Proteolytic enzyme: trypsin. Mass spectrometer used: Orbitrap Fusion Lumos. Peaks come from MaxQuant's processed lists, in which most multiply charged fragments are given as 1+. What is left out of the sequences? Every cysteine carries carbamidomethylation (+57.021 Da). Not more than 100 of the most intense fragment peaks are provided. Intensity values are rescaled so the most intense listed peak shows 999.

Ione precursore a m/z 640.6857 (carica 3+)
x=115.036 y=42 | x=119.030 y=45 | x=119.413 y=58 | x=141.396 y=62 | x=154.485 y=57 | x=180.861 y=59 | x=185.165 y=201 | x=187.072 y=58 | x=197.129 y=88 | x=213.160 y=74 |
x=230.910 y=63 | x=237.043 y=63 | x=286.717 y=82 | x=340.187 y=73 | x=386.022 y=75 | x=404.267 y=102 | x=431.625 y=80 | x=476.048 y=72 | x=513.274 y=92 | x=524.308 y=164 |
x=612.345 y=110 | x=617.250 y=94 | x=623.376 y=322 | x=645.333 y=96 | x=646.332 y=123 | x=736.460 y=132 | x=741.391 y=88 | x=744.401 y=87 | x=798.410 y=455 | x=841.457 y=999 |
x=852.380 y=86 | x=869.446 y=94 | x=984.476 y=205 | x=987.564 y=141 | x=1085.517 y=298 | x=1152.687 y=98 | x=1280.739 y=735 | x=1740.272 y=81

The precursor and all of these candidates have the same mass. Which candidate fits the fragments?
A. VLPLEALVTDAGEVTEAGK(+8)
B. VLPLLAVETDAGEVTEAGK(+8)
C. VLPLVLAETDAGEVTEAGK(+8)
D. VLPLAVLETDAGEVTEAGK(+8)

(A)
Count of matched b and y ions: 10 for A, 8 for B, 8 for C and 8 for D.

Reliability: 0.99
What each peak is: 798.410 (y8); 623.376 (b6); 1085.517 (y11); 984.476 (y10); 185.165 (a2); 524.308 (internal PLEAL); 736.460 (b7); 612.345 (y6); 869.446 (y9); 513.274 (y5); 741.391 (y7); 213.160 (b2); 340.187 (internal PLE)